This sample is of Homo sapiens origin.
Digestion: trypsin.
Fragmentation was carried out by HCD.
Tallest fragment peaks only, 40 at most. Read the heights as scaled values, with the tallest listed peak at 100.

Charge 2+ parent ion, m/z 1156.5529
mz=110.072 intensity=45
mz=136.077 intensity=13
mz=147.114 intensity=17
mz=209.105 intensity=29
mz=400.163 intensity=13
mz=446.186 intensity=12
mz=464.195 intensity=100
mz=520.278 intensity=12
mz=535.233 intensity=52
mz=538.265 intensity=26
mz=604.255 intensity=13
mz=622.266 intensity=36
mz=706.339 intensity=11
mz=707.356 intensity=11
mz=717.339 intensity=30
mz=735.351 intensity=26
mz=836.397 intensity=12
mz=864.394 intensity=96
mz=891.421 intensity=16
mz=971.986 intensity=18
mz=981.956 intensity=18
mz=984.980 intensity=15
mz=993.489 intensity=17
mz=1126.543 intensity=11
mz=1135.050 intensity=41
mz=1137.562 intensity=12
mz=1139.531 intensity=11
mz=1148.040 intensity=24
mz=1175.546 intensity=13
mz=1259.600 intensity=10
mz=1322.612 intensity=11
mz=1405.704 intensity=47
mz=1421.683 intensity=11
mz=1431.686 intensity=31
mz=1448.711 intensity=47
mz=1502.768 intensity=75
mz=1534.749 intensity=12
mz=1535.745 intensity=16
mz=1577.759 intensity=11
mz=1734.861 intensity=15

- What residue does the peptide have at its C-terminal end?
  Lysine, i.e. K.

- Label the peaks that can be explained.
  {"y1 +K": 147.114, "y4 +ESR[Deamidated]": 520.278, "y6 +AD": 706.339, "y8 +NA": 891.421, "y10 +FV": 1137.562, "y13 +PVD": 1448.711, "y14 +E": 1577.759, "y18²⁺": 993.489, "b3 +YYH": 464.195, "b4 +A": 535.233, "b5 +S": 622.266, "b6 +L": 735.351, "b7 +E": 864.394, "b10 +PVD": 1175.546, "b11 +F": 1322.612, "b12 +V": 1421.683, "y13-NH3": 1431.686, "y18-NH3²⁺": 984.980, "b3-H2O": 446.186, "b5-H2O": 604.255, "b6-H2O": 717.339, "a6": 707.356, "a7": 836.397, "precursor-NH3²⁺": 1148.040, "internal HA": 209.105, "immonium H": 110.072, "immonium Y": 136.077}

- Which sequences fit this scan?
  YYHASLEPVDFVNAADESR[Deamidated]K
Probability: 0.95

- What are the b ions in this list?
  b3, b4, b5, b6, b7, b10, b11 and b12.

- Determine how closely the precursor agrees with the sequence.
  That is an error of +6.7 ppm, since the calculated m/z is 1156.5451.

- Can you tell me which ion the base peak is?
  The ion b3 gives the peak at m/z 464.195; it corresponds to the first 3 residues (YYH), charge 1+.

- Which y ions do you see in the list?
  y1, y4, y6, y8, y10, y13, y14 and y18.